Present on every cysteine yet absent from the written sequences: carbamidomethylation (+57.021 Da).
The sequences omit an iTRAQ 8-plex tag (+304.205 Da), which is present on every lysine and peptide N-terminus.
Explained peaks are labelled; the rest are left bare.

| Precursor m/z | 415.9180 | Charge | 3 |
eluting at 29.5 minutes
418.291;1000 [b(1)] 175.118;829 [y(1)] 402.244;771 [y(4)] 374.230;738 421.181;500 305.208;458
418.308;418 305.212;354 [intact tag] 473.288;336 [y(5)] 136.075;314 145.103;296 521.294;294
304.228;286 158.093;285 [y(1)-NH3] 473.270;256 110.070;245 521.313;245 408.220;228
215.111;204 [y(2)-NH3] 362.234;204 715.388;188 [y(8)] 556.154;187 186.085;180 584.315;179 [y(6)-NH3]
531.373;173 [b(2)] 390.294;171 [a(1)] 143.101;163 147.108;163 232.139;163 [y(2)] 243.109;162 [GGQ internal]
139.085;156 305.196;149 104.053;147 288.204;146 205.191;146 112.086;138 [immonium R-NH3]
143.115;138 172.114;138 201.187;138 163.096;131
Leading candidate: LLGGQAGLGR
Confidence in the match: fairly confident, 90%
Chemical formula: C47[13C]7H96N17[15N]O15; Theoretical neutral mass: 1244.7508 Da; Mass error: -14.9 ppm; Matched intensity: 43%; Protein: Elastin microfibril interfacer 1 (EMILIN1, A0ABI7XES5); Taxon: Felis catus; Precursor neutral mass: 1244.732 Da; Order not shown by the fragments: G3-Q5, G7-L8

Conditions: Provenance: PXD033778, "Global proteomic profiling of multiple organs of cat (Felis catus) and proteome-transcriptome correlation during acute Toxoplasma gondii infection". Organism of origin: Felis catus. Experimental condition: time: 7 days post-infection. Proteins were proteolysed with trypsin. The measurements were made on TripleTOF 5600.